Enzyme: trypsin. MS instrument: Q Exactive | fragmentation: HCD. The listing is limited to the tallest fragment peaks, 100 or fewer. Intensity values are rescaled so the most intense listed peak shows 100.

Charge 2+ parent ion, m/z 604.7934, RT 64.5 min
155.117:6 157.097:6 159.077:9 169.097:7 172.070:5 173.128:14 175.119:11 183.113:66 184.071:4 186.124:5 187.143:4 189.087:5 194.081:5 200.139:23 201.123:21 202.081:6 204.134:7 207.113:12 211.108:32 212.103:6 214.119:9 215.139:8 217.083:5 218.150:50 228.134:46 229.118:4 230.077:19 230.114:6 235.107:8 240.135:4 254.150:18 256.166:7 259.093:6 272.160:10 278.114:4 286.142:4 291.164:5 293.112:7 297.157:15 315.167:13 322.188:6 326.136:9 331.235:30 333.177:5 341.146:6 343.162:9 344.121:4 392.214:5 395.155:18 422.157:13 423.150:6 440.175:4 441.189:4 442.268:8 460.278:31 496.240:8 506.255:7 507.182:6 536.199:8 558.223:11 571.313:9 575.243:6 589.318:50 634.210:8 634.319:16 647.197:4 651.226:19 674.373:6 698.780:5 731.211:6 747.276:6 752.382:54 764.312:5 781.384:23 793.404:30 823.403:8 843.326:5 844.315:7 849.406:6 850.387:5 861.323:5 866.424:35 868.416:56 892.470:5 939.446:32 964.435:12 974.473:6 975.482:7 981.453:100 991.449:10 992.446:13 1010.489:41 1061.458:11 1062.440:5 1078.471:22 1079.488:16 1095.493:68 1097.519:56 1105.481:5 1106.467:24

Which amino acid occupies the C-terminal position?
That is lysine (K).

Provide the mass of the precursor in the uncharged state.
The m/z less the proton mass (1.00728), all multiplied by 2, is 1207.572 Da.

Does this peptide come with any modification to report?
No modifications to list.

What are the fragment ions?
* 200.139 = a2
* 201.123 = y2-NH3
* 202.081 = int. ND-CO
* 211.108 = b2-NH3
* 218.150 = y2
* 228.134 = b2
* 230.077 = int. ND
* 259.093 = int. EE
* 278.114 = int. NY
* 293.112 = int. YE
* 315.167 = a3
* 326.136 = b3-NH3
* 331.235 = y3
* 343.162 = b3
* 344.121 = int. NDN
* 422.157 = int. YEE
* 440.175 = b4-NH3
* 442.268 = y4-H2O
* 460.278 = y4
* 507.182 = int. NDNY
* 536.199 = int. NYEE
* 571.313 = y5-H2O
* 589.318 = y5
* 752.382 = y6
* 849.406 = y7-NH3
* 861.323 = b7-NH3
* 866.424 = y7
* 964.435 = y8-NH3
* 981.453 = y8
* 1078.471 = y9-NH3
* 1095.493 = y9

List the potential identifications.
LNDNYEEIAK
Certainty: 0.99
Also possible: none